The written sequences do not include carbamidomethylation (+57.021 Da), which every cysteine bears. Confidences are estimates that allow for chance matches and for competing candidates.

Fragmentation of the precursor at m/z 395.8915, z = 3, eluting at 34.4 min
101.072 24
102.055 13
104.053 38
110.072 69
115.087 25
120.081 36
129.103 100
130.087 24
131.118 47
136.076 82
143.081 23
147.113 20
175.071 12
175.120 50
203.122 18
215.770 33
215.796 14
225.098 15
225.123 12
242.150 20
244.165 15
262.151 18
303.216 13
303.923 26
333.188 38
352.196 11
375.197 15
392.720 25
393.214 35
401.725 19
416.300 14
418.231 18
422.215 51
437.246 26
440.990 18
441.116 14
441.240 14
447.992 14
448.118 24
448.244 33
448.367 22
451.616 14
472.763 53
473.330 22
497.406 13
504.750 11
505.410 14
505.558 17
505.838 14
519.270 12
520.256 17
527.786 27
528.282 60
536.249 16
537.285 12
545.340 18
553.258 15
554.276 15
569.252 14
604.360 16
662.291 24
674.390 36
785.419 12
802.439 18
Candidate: LQAAQEELKR
Assignment confidence: very strong, 99%
Could also be: none found
Mods: none
Molecular formula: C50H88N16O17
Theoretical neutral mass: 1184.6513 Da
Precursor error: +1.1 ppm
Share of listed intensity explained: 29%
From protein: Rootletin (Crocc, Q8CJ40)
Position in protein: 630-639
Organism: Mus musculus
Precursor neutral mass: 1184.653 Da
Identified fragments:
101.072 → imm. Q
102.055 → imm. E
175.120 → y1+
225.123 → b2-NH3+
242.150 → b2+
303.216 → y2+
392.720 → y6-H2O++
393.214 → y6-NH3++
401.725 → y6++
416.300 → y3+
437.246 → y7++
472.763 → y8++
527.786 → y9-H2O++
528.282 → y9-NH3++
545.340 → y4+
674.390 → y5+
785.419 → y6-NH3+
802.439 → y6+

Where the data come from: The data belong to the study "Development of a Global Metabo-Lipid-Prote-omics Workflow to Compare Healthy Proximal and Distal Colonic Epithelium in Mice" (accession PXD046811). Sample from Mus musculus. Recorded for this sample: genotype: wild type; health: healthy. Protease for the digest: trypsin. Instrument and fragmentation method: Q Exactive HF-X, HCD.